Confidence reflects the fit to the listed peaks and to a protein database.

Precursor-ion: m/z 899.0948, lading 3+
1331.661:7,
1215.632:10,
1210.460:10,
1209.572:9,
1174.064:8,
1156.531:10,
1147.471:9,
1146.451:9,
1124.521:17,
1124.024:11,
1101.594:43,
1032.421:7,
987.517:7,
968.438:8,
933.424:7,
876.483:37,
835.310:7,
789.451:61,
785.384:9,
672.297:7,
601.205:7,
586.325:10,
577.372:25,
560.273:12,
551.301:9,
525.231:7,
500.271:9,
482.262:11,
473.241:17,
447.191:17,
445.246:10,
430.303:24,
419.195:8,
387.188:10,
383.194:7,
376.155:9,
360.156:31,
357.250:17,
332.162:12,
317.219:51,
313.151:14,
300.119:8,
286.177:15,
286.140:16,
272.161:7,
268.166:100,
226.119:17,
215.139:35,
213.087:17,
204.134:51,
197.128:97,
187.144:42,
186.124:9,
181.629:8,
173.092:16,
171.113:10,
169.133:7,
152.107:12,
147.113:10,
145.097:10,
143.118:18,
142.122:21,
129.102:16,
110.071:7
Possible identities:
1) LTAVDLM[+15.9949]AYSHM[+15.9949]DNPQSPDFLLGK (near certain, 99%)
Mods: oxidation on M7 and oxidation on M12 | Precursor mass error: -1.6 ppm | Share of listed intensity explained: 80% | Cleavages seen: 12 of 23
Peak annotations: 147.113 [y1 +K], 204.134 [y2 +G], 317.219 [y3 +L], 430.303 [y4 +L], 577.372 [y5 +F], 789.451 [y7 +PD], 876.483 [y8 +S], 1101.594 [y10 +PQ], 551.301 [y10(2+)], 1215.632 [y11 +N], 215.139 [b2 +LT], 286.177 [b3 +A], 500.271 [b5 +VD], 129.102 [y1-18], 186.124 [y2-18], 987.517 [y9-17], 197.128 [b2-18], 268.166 [b3-18], 482.262 [b5-18], 187.144 [a2], 143.118 [int AV-28], 145.097 [int TA-28], 171.113 [int AV], 173.092 [int TA], 213.087 [int PD], 226.119 [int PQ], 272.161 [int TAV], 286.140 [int AVD], 300.119 [int SPD], 313.151 [int PQS], 332.162 [int LM[+15.9949]A], 360.156 [int PDF], 376.155 [int DLM[+15.9949]], 387.188 [int TAVD], 447.191 [int DLM[+15.9949]A], 473.241 [int PDFL], 525.231 [int PQSPD], 586.325 [int PDFLL], 672.297 [int PQSPDF], 110.071 [Imm-H]

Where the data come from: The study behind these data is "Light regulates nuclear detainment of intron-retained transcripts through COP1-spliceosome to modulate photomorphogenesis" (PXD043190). Taxon: Arabidopsis thaliana. The sample: genotype: DCS3 overexpression (HA tag); treatment: immunoprecipitation bait DCS3 (HA tag). Enzyme: trypsin. The instrument was Orbitrap Fusion, and the fragmentation method was HCD.